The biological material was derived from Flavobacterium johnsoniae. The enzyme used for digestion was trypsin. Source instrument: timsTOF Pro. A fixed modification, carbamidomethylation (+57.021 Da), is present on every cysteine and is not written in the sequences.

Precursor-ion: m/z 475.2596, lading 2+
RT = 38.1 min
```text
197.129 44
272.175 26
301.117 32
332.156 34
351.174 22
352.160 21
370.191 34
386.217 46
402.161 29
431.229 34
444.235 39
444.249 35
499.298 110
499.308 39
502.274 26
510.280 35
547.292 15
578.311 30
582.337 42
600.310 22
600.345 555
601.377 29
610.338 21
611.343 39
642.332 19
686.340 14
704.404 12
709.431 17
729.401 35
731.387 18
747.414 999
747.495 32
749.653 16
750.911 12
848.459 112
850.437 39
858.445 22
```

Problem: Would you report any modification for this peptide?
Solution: No modifications to list.

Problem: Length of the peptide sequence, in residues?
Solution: Number of residues: 8.

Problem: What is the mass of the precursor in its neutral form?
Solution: 948.505 Da = 2 × (m/z − 1.00728).

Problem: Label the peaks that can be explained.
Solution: 272.175 -> y2 | 386.217 -> y3 | 499.298 -> y4 | 600.345 -> y5 | 747.414 -> y6 | 848.459 -> y7 | 582.337 -> y5-H2O | 729.401 -> y6-H2O | 332.156 -> b3-H2O

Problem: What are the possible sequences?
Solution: TTFTLNPR, 0.99